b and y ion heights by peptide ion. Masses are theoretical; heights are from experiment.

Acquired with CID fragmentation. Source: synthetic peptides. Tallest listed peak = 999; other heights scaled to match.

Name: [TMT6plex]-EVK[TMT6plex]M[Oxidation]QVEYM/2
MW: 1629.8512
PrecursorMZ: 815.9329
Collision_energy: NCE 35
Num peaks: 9
359.213 250 b1
458.281 200 b2
545.820 100 b5 2+
587.296 999 y7 2+
595.354 200 b6 2+
659.876 450 b7 2+
741.407 699 b8 2+
1173.585 599 y7
1272.653 150 y8

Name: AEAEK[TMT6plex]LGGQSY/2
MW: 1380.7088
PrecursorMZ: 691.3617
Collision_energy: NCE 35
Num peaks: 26
201.087 30 b2
269.113 110 y2
272.124 40 b3
379.716 70 b5 2+
397.172 60 y3
401.167 60 b4
436.258 150 b6 2+
454.193 70 y4
464.769 80 b7 2+
491.282 60 y7 2+
493.279 260 b8 2+
511.215 220 y5
555.803 130 y8 2+
557.309 689 b9 2+
591.322 889 y9 2+
600.825 949 b10 2+
624.299 410 y6
655.843 80 y10 2+
758.425 639 b5
871.509 999 b6
928.530 500 b7
981.557 210 y7
985.552 260 b8
1110.599 40 y8
1113.610 170 b9
1181.636 40 y9

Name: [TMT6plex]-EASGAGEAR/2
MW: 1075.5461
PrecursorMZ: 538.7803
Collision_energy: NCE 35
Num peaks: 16
175.119 110 y1
246.156 559 y2
359.213 130 b1
375.199 20 y3
430.250 70 b2
432.220 20 y4
503.257 30 y5
517.282 170 b3
560.279 40 y6
574.303 60 b4
645.341 160 b5
647.311 70 y7
702.362 130 b6
718.348 180 y8
831.405 999 b7
902.442 150 b8

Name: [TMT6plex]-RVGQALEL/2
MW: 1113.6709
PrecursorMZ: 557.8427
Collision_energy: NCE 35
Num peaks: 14
261.145 20 y2
335.714 50 b4 2+
371.232 130 b5 2+
386.271 40 b1
427.774 539 b6 2+
445.266 360 y4
485.340 20 b2
492.295 999 b7 2+
542.361 60 b3
670.420 40 b4
729.414 10 y7
741.457 60 b5
854.541 110 b6
983.584 40 b7

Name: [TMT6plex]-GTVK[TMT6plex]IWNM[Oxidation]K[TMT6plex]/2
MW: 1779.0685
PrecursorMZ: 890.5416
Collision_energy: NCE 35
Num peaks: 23
287.192 69 b1
376.276 448 y1
388.239 207 b2
479.328 34 b5 2+
487.308 276 b3
523.311 103 y2
572.368 172 b6 2+
629.390 172 b7 2+
637.354 413 y3
647.391 172 y6 2+
696.926 241 y7 2+
702.907 172 b8 2+
747.449 207 y8 2+
823.433 792 y4
844.566 999 b4
936.517 241 y5
957.650 758 b5
1143.729 586 b6
1257.772 413 b7
1293.775 241 y6
1392.844 69 y7
1404.807 138 b8
1493.891 69 y8

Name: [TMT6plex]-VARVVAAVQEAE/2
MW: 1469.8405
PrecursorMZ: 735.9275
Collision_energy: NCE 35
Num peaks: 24
219.098 10 y2
329.239 20 b1
400.276 20 b2
413.279 20 b6 2+
448.798 50 b7 2+
476.199 20 y4
498.332 70 b8 2+
556.377 40 b3
562.361 340 b9 2+
571.812 30 y11 2+
575.267 20 y5
626.882 999 b10 2+
655.445 40 b4
662.401 799 b11 2+
717.341 130 y7
754.514 70 b5
816.410 20 y8
825.551 60 b6
896.588 130 b7
995.656 240 b8
1123.715 70 b9
1142.616 20 y11
1252.757 40 b10
1323.795 10 b11

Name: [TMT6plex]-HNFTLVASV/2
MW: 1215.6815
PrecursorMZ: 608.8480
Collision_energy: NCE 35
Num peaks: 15
205.118 30 y2
276.155 30 y3
365.198 60 b4 2+
367.229 10 b1
375.224 20 y4
421.740 360 b5 2+
471.274 819 b6 2+
488.308 10 y5
506.793 999 b7 2+
550.309 360 b8 2+
628.340 30 b3
729.388 50 b4
842.472 150 b5
941.541 200 b6
1012.578 60 b7

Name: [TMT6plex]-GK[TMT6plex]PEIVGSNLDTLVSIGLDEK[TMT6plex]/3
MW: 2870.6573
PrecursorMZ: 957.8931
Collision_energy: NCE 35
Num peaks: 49
376.276 616 y1
395.729 23 y5 2+
435.776 12 b4 2+
492.318 58 b5 2+
505.318 151 y2
541.852 58 b6 2+
570.363 23 b7 2+
601.863 35 y9 2+
620.345 151 y3
644.450 23 b2
670.901 151 b9 2+
727.443 186 b10 2+
733.429 163 y4
741.502 58 b3
766.443 46 y12 2+
784.956 732 b11 2+
790.451 813 y5
823.464 372 y13 2+
835.480 453 b12 2+
870.545 139 b4
892.022 813 b13 2+
895.491 23 y15 2+
903.535 314 y6
941.556 999 b14 2+
945.025 46 y16 2+
983.629 93 b5
985.072 267 b15 2+
990.567 651 y7
1001.567 23 y17 2+
1041.614 81 b16 2+
1066.088 23 y18 2+
1070.125 349 b17 2+
1082.697 93 b6
1089.635 267 y8
1114.615 35 y19 2+
1126.667 58 b18 2+
1139.719 35 b7
1184.180 116 b19 2+
1202.719 23 y9
1226.751 23 b8
1248.702 128 b20 2+
1293.244 12 y20 2+
1303.767 128 y10
1340.794 12 b9
1418.794 23 y11
1453.878 70 b10
1568.905 23 b11
1783.037 23 b13
1789.974 23 y15